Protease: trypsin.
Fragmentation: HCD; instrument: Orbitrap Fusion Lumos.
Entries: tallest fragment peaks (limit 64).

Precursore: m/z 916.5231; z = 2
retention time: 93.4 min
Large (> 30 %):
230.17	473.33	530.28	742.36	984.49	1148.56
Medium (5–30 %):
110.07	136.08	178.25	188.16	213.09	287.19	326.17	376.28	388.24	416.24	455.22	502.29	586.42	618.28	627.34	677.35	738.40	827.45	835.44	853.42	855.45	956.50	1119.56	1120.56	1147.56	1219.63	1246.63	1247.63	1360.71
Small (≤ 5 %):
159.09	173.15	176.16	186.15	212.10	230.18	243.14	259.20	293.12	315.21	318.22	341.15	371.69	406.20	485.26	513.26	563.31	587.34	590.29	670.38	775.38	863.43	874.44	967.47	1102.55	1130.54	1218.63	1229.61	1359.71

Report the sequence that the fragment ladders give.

The uncharged mass of the precursor at m/z 916.5231 (2+) is 1831.032 Da.

The y series is read from the C-terminus and starts from water plus a proton (19.018):
y1 376.28: +357.26 = K(+229.16)
y2 473.33: +97.05 = P
y3 586.42: +113.09 = L/I
Spacing between the final y ion and MH+: 1245.62 = residues not identified by this step

Reading from the N-terminal end, the b series starts at a proton (1.007):
b1 287.19: +286.18 = G with the terminal +229.16
b2 416.24: +129.05 = E
b3 530.28: +114.04 = N
b4 627.34: +97.06 = P
b5 742.36: +115.02 = D
b6 855.45: +113.09 = L/I
b7 984.49: +129.04 = E
b8 1147.56: +163.07 = Y
b9 1246.63: +99.07 = V
b10 1359.71: +113.08 = L/I
Delta (MH+ - H2O - last b): 454.32 = possibly K(+229.16) + P

matched_peptide = [TMT6plex]-GENPDLEYVIPK[TMT6plex]; calculated_mass = 1831.013 Da. The ladders do not distinguish L from I.

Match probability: 99%
Matched peaks: 376.28 -> y1, 473.33 -> y2, 586.42 -> y3, 287.19 -> b1, 416.24 -> b2, 530.28 -> b3, 627.34 -> b4, 742.36 -> b5, 855.45 -> b6, 984.49 -> b7, 1147.56 -> b8, 1246.63 -> b9, 1359.71 -> b10, 513.26 -> b3-NH3, 967.47 -> b7-NH3, 1130.54 -> b8-NH3, 1229.61 -> b9-NH3, 259.20 -> a1, 388.24 -> a2, 502.29 -> a3, 827.45 -> a6, 956.50 -> a7, 1119.56 -> a8, 1218.63 -> a9, 212.10 -> internal-NP, 213.09 -> internal-PD, 243.14 -> internal-LE, 293.12 -> internal-EY, 326.17 -> internal-PDL, 341.15 -> internal-ENP, 406.20 -> internal-LEY, 455.22 -> internal-PDLE, 618.28 -> internal-PDLEY, 136.08 -> Y immonium, 230.17 -> tag ion, 1120.56 -> a8 isotope